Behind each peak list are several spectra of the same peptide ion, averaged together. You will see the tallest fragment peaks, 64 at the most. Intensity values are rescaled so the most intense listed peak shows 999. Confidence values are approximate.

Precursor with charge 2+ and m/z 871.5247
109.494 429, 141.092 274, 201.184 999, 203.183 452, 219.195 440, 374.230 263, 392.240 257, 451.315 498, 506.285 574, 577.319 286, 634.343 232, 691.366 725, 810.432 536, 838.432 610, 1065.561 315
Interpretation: [iTRAQ8plex]-SNAGGFLGGLIK[iTRAQ8plex], near certain, 99%
PTMs: an iTRAQ 8-plex tag on the N-terminus and an iTRAQ 8-plex tag on K12
Chemical formula: C65[13C]14H132N20[15N]2O21
Cleavages seen: 8 of 11
Protein: Phospholipid hydroperoxide glutathione peroxidase 1, chloroplastic (GPX1, P52032)
Position in protein: 188-199
Residues whose order the peaks leave open: L7-G9
Peaks accounted for: [(691.366, "b5"), (838.432, "b6"), (506.285, "b2"), (810.432, "a6"), (451.315, "y1"), (1065.561, "b9"), (577.319, "b3"), (392.240, "b1"), (634.343, "b4")]

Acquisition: This one is from Arabidopsis thaliana. Peptides were fragmented with HCD.